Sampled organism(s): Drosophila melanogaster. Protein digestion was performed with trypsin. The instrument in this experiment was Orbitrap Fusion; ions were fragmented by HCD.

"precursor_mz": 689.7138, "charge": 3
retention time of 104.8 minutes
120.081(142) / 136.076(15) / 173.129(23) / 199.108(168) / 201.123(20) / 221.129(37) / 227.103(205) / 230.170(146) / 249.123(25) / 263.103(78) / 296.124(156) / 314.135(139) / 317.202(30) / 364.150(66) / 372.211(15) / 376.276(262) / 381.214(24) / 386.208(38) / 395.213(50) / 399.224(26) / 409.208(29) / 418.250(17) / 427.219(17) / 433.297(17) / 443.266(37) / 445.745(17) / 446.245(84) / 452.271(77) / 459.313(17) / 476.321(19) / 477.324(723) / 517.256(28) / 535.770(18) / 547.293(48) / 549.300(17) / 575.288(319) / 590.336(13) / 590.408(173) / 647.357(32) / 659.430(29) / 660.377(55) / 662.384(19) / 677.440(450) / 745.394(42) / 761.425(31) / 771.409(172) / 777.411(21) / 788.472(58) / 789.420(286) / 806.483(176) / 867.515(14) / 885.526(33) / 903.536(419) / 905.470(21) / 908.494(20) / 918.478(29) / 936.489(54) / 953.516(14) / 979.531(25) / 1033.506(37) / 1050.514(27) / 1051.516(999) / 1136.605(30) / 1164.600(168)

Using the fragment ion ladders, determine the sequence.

For the precursor at m/z 689.7138 in charge state 3+, the neutral mass is 2066.120 Da.

y ions in order from the C-terminus, measured from water plus a proton (19.018):
y1 376.276: +357.258 = K(+229.16)
y2 477.324: +101.048 = T
y3 590.408: +113.084 = L/I
y4 677.440: +87.032 = S
y5 806.483: +129.043 = E
y6 903.536: +97.053 = P
From the last y ion to the intact peptide (MH+): 1163.59 = a gap that this step does not resolve

b ladder from the N-terminus, baseline proton = 1.007:
b1 317.202: +316.195 = S with the terminal +229.16
b2 446.245: +129.043 = E
b3 575.288: +129.043 = E
b5 789.420: +214.132 = a gap that could be L/I + T
b6 936.489: +147.069 = F
b7 1051.516: +115.027 = D
b8 1164.600: +113.084 = L/I

Putting the steps together: [TMT6plex]-SEE[214.132 Da]FDLPESLTK[TMT6plex]. This is not a full sequence. L stands for leucine or isoleucine, which have the same mass.

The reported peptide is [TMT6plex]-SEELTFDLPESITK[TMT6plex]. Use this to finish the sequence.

LT accounts for the 214.132 gap (calc. 214.132).
Peptide mass: 2066.119 Da (calculated).

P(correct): 99%
Marked peaks: 376.276 y1, 477.324 y2, 590.408 y3, 677.440 y4, 806.483 y5, 903.536 y6, 452.271 y6(2+), 317.202 b1, 446.245 b2, 575.288 b3, 789.420 b5, 936.489 b6, 1051.516 b7, 1164.600 b8, 459.313 y2-H2O, 659.430 y4-H2O, 788.472 y5-H2O, 885.526 y6-H2O, 443.266 y6-H2O(2+), 771.409 b5-H2O, 918.478 b6-H2O, 1033.506 b7-H2O, 418.250 a2, 547.293 a3, 761.425 a5, 908.494 a6, 1136.605 a8, 173.129 int. SI-CO, 199.108 int. PE-CO, 201.123 int. SI, 221.129 int. TF-CO, 227.103 int. PE, 249.123 int. TF, 263.103 int. FD, 296.124 int. PES-H2O, 314.135 int. PES, 364.150 int. TFD, 427.219 int. LPES, 120.081 immonium F, 230.170 cleaved tag